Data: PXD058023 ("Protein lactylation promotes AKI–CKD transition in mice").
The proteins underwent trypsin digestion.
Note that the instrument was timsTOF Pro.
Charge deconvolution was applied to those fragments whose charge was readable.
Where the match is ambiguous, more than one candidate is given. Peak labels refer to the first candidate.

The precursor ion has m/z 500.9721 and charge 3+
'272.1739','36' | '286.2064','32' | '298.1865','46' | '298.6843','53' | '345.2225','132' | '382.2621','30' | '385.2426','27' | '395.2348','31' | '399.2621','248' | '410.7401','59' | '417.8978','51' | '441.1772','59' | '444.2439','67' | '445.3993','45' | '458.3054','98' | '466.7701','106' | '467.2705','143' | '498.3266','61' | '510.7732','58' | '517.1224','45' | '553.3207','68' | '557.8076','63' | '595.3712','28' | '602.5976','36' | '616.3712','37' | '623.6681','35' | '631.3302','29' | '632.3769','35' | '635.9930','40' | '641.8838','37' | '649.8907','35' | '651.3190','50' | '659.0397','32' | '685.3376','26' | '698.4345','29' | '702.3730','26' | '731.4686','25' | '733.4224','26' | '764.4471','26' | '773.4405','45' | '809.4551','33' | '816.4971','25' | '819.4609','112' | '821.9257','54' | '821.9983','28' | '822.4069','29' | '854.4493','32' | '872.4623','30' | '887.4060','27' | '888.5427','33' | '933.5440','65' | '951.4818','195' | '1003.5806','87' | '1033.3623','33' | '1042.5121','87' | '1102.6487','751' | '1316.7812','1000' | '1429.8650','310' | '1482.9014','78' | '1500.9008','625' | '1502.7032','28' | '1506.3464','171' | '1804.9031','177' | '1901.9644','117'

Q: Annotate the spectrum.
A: y5^2 at 298.1865, y3 at 345.2225, b7^2 at 385.2426, b3 at 399.2621, y4 at 458.3054, y8^2 at 466.7701, b4 at 498.3266, y5 at 595.3712, y11-18^2 at 649.8907, y7 at 819.4609, b8-18 at 888.5427, y9 at 1003.5806, y10 at 1102.6487, y11 at 1316.7812, y12 at 1429.8650, precursor at 1500.9008

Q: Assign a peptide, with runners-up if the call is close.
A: ALK[hydroxyisobutyryl]VALSHHLVAR, highly likely

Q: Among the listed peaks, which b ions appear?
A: b3, b4 and b7.

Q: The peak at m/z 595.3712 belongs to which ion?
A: The ion at m/z 595.3712 is y5, corresponding to the last 5 residues (HLVAR), charge 1+.

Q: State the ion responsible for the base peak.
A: The ion observed at m/z 1316.7812 is y11. It represents the last 11 residues (KVALSHHLVAR), charge 1+.

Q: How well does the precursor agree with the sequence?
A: Compared with the calculated m/z (500.9718), the error amounts to +0.6 ppm.